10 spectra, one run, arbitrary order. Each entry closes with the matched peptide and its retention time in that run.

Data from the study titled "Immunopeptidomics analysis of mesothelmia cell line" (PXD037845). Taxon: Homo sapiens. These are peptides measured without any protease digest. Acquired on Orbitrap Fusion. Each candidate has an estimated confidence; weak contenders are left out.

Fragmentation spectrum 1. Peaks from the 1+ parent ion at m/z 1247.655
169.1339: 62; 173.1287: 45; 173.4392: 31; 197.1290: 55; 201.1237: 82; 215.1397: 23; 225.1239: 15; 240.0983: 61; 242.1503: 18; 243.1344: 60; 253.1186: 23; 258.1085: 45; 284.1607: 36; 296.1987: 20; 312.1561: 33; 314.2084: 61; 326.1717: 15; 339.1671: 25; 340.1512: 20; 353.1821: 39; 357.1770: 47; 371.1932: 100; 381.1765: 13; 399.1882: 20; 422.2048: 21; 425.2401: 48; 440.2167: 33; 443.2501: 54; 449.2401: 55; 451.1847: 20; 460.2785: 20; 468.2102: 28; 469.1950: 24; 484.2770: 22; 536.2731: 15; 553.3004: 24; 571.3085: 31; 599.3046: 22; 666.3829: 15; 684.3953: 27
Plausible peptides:
1. SIIEQLDPVSF 99%
Peaks accounted for:
  371.1932 int(IEQ)
  201.1237 b2
  314.2084 b3
  449.2401 y4
  443.2501 b4
  425.2401 int(LDPV)
  357.1770 int(QLD)
  173.1287 a2
  353.1821 int(IEQ-H2O)
  284.1607 int(PVS)
  312.1561 int(DPV)
  571.3085 b5
  684.3953 b6
  553.3004 b5-H2O
  253.1186 y2
  484.2770 int(IIEQ)
  399.1882 int(DPVS)
  326.1717 int(LDP)
  666.3829 b6-H2O
tR = 100.0 min

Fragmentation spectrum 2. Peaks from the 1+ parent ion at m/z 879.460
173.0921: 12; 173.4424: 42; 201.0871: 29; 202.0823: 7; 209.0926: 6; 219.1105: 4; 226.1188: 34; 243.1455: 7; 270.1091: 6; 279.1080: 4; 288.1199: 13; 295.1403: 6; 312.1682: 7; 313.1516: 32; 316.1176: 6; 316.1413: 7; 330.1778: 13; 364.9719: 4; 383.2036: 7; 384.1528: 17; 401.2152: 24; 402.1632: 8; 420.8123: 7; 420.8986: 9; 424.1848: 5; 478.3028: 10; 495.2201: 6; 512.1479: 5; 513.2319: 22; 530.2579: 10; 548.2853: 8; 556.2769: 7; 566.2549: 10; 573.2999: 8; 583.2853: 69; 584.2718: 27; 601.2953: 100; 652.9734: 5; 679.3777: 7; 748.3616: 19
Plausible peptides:
1. AESNKAFL 99%
Peaks accounted for:
  601.2953 b6
  583.2853 b6-H2O
  201.0871 b2
  584.2718 b6-NH3
  401.2152 int(SNKA)
  513.2319 b5-NH3
  748.3616 b7
  384.1528 b4-H2O
  288.1199 b3
  330.1778 int(SNK)
  173.0921 a2
  478.3028 y4
  530.2579 b5
  573.2999 a6
  402.1632 b4
  243.1455 int(NK)
  202.0823 int(SN)
  679.3777 y6
  312.1682 int(SNK-H2O)
tR = 33.5 min

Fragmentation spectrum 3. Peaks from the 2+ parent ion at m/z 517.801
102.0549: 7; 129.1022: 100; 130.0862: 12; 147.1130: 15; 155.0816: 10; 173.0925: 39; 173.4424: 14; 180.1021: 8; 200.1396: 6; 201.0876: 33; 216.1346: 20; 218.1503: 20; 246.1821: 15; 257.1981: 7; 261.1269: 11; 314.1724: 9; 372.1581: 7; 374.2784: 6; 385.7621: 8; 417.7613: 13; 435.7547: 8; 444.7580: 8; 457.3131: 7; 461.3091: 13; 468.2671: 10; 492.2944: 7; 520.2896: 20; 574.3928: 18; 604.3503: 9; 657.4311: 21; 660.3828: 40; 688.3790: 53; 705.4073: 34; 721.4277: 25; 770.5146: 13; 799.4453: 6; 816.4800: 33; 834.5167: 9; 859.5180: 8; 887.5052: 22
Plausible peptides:
1. AEIM(ox)LSKKV 99%
Peaks accounted for:
  173.0925 a2
  201.0876 b2
  721.4277 y6
  657.4311 y6-CH4SO
  574.3928 y5
  246.1821 y2
  770.5146 y7-CH4SO
  417.7613 y7 2+
  461.3091 y4
  314.1724 b3
  834.5167 y7
  385.7621 y7-CH4SO 2+
  102.0549 E immonium
  457.3131 int(LSKK)
  374.2784 y3
tR = 27.5 min

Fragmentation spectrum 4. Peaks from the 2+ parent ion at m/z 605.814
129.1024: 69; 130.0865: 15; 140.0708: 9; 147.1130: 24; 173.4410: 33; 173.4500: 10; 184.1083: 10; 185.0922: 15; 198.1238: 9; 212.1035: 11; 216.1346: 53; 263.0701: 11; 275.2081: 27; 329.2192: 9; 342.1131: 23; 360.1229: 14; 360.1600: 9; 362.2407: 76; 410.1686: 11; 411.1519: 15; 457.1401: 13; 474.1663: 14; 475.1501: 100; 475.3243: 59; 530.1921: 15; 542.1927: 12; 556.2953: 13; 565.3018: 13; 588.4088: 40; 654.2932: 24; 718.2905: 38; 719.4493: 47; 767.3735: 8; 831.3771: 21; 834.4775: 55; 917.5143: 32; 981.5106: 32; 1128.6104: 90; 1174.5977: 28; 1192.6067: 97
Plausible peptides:
1. QTM(ox)DMIISKK 99%
Peaks accounted for:
  475.1501 b4-NH3
  362.2407 y3
  129.1024 y1-H2O
  475.3243 y4
  834.4775 y7
  216.1346 int(SK)
  719.4493 y6
  588.4088 y5
  718.2905 b6-H2O
  981.5106 y8
  917.5143 y8-CH4SO
  275.2081 y2
  147.1130 y1
  831.3771 b7-H2O
  130.0865 y1-NH3
  474.1663 b4-H2O
  360.1229 b3-NH3
  212.1035 b2-H2O
  263.0701 int(M(ox)D)
  329.2192 int(ISK)
  198.1238 int(SK-H2O)
  360.1600 int(DMI)
tR = 24.6 min

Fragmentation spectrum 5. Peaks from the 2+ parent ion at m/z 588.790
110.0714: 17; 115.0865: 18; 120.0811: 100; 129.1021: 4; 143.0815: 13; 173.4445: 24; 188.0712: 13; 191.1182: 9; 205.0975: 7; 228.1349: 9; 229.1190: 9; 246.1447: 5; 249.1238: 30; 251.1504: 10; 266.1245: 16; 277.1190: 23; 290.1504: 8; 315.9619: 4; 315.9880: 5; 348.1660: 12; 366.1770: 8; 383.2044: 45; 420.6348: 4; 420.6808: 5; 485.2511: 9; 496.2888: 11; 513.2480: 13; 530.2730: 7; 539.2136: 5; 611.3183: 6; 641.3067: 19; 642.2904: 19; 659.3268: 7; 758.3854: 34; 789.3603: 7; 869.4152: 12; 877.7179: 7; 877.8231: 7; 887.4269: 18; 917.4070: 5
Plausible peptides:
1. AAFEFDIHQV 99%
Peaks accounted for:
  120.0811 F immonium
  383.2044 y3
  758.3854 y6
  249.1238 int(FE-CO)
  277.1190 int(FE)
  887.4269 y7
  115.0865 a2
  110.0714 H immonium
  266.1245 int(HQ)
  143.0815 b2
  513.2480 int(FDIH)
  869.4152 y7-H2O
  496.2888 y4
  251.1504 int(IH)
  229.1190 y2-NH3
  228.1349 y2-H2O
  366.1770 y3-NH3
  290.1504 b3
  611.3183 y5
  539.2136 int(FEFD)
  246.1447 y2
tR = 86.9 min

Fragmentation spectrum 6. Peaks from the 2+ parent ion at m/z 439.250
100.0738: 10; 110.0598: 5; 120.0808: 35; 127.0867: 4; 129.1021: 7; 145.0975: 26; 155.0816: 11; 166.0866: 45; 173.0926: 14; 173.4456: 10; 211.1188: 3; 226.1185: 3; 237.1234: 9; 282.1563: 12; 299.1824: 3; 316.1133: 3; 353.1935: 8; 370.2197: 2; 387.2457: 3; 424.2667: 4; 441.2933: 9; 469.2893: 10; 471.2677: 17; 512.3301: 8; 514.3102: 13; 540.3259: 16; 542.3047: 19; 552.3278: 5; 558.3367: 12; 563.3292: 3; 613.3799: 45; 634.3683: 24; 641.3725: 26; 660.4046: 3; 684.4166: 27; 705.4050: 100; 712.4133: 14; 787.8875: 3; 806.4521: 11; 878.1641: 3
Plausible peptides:
1. ATAARAVAF 99%
Peaks accounted for:
  705.4050 y7
  166.0866 y1
  613.3799 a7
  120.0808 F immonium
  684.4166 a8
  641.3725 b7
  145.0975 a2
  634.3683 y6
  542.3047 b6
  471.2677 b5
  712.4133 b8
  173.0926 b2
  514.3102 a6
  806.4521 y8
  155.0816 b2-H2O
  237.1234 y2
  299.1824 int(AAR)
  563.3292 y5
  226.1185 b3-H2O
  370.2197 int(AARA)
tR = 33.2 min

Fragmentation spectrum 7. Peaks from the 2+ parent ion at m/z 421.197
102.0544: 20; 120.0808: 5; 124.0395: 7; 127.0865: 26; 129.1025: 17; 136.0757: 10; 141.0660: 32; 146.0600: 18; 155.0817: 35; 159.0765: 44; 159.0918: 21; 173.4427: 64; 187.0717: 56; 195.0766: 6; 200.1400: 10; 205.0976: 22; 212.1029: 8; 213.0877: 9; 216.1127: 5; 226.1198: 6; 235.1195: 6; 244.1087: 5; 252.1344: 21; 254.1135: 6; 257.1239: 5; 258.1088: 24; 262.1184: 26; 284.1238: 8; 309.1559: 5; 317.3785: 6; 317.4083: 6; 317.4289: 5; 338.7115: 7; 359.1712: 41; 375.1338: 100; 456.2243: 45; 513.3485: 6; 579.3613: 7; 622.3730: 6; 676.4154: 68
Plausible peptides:
1. GEAAGPPGW 99%
Peaks accounted for:
  187.0717 b2
  456.2243 y4
  159.0765 a2
  359.1712 y3
  262.1184 y2
  258.1088 b3
  205.0976 y1
  159.0918 W immonium
  252.1344 int(GPP)
  102.0544 E immonium
  226.1198 int(AGP)
  244.1087 y2-H2O
  309.1559 int(GPPG)
tR = 53.7 min

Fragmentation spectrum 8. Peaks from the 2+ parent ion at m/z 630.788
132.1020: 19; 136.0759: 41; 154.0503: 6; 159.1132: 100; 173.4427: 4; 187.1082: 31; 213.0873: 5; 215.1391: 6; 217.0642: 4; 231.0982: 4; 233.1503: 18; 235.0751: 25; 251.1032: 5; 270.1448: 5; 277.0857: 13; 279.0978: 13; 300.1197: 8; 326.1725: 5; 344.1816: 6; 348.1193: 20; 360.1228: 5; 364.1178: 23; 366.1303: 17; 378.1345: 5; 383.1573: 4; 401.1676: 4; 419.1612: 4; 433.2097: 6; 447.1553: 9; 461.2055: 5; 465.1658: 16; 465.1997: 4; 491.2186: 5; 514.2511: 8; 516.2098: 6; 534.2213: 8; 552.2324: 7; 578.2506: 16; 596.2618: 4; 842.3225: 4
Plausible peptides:
1. SVYDSISM(ox)ETL 99%
Peaks accounted for:
  159.1132 a2
  136.0759 Y immonium
  187.1082 b2
  235.0751 int(SM(ox))
  364.1178 int(SM(ox)E)
  348.1193 int(YDS-H2O)
  132.1020 y1
  233.1503 y2
  366.1303 int(YDS)
  578.2506 y5-H2O
  465.1658 int(SM(ox)ET)
  277.0857 int(M(ox)E)
  279.0978 int(YD)
  534.2213 b5-H2O
  552.2324 b5
  344.1816 y3-H2O
  215.1391 y2-H2O
  378.1345 int(M(ox)ET)
  251.1032 int(YD-CO)
  491.2186 y4-H2O
  360.1228 int(M(ox)ET-H2O)
  213.0873 int(ET-H2O)
  465.1997 b4
  217.0642 int(SM(ox)-H2O)
  596.2618 y5
  231.0982 int(ET)
tR = 74.4 min

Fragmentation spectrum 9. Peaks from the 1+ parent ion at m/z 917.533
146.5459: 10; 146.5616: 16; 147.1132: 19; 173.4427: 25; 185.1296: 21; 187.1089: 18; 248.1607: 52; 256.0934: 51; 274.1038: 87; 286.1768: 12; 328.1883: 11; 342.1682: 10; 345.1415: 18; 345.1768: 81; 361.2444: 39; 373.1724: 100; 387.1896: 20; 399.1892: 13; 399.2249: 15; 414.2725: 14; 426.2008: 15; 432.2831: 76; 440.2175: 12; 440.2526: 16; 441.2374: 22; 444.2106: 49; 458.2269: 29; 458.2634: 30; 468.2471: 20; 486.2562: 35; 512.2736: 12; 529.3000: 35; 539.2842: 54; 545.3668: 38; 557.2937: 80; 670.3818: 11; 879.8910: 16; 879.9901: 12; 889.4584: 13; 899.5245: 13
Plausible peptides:
1. GTDVIALTK 99%
Peaks accounted for:
  373.1724 b4
  274.1038 b3
  345.1768 a4
  557.2937 b6
  432.2831 y4
  539.2842 b6-H2O
  248.1607 y2
  361.2444 y3
  545.3668 y5
  529.3000 a6
  486.2562 b5
  458.2634 a5
  185.1296 int(IA)
  468.2471 b5-H2O
  147.1132 y1
  399.2249 int(DVIA)
  414.2725 y4-H2O
  899.5245 precursor-H2O
  286.1768 int(ALT)
  670.3818 b7
  328.1883 int(DVI)
tR = 40.0 min

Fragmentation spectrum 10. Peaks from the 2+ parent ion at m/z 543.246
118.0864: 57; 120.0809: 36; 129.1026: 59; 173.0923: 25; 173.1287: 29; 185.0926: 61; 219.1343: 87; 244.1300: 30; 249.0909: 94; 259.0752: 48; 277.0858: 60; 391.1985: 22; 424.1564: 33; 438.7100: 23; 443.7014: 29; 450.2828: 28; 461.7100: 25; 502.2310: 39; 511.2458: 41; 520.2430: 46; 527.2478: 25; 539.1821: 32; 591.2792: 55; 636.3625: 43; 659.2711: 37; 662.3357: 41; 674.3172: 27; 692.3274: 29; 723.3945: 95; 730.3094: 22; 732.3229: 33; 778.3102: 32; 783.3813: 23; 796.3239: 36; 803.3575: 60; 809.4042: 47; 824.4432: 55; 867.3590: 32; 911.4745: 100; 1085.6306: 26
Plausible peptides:
1. M(ox)EFDKEATV 99%
Peaks accounted for:
  249.0909 a2
  219.1343 y2
  803.3575 b7-CH4SO
  277.0858 b2
  118.0864 y1
  259.0752 b2-H2O
  809.4042 y7
  520.2430 int(EFDK)
  511.2458 precursor-CH4SO 2+
  662.3357 y6
  120.0809 F immonium
  796.3239 b6
  424.1564 b3
  732.3229 b6-CH4SO
  778.3102 b6-H2O
  867.3590 b7
  539.1821 b4
  391.1985 int(FDK)
tR = 33.0 min